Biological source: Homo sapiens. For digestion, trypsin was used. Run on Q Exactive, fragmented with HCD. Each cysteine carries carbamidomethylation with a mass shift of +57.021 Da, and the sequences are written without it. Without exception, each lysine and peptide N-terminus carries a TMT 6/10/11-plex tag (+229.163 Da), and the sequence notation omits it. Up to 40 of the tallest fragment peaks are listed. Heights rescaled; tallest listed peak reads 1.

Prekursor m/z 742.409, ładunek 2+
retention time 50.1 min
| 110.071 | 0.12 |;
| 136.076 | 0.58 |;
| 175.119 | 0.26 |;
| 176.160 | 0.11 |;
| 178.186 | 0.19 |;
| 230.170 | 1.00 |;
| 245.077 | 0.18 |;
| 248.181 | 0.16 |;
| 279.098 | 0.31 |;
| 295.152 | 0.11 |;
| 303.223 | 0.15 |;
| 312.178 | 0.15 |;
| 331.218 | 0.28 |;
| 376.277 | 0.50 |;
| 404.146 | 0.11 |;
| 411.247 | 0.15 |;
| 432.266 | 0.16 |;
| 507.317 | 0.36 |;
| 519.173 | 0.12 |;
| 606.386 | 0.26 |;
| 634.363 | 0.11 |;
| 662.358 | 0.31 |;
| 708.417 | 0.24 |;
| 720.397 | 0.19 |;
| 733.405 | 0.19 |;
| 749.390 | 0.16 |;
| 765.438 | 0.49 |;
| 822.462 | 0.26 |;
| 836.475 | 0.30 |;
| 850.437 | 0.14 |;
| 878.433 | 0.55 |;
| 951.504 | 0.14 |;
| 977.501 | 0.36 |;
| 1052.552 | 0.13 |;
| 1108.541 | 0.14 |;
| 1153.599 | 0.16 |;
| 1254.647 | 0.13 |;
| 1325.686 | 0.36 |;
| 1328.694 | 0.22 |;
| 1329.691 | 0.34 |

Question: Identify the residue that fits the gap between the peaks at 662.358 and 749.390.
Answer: Spacing 87.032 -> serine (S), residue mass 87.032.

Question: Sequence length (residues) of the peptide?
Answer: 9 amino acid residues.

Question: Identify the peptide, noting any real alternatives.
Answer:
1. TTTESEVMK: very high, 99%

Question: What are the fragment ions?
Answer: tag ion 230.170; a1 303.223; b1 331.218; y1 376.277; b2 432.266; y2 507.317; y3 606.386; a4 634.363; b4 662.358; prec-H2O²⁺ 733.405; b5 749.390; y5 822.462; a6 850.437; b6 878.433; y6 951.504; b7 977.501; y7 1052.552; b8 1108.541; y8 1153.599

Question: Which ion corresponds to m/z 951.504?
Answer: The ion y6 gives the peak at m/z 951.504; it corresponds to the last 6 residues (ESEVMK), charge 1+.

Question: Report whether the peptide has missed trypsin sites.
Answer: None.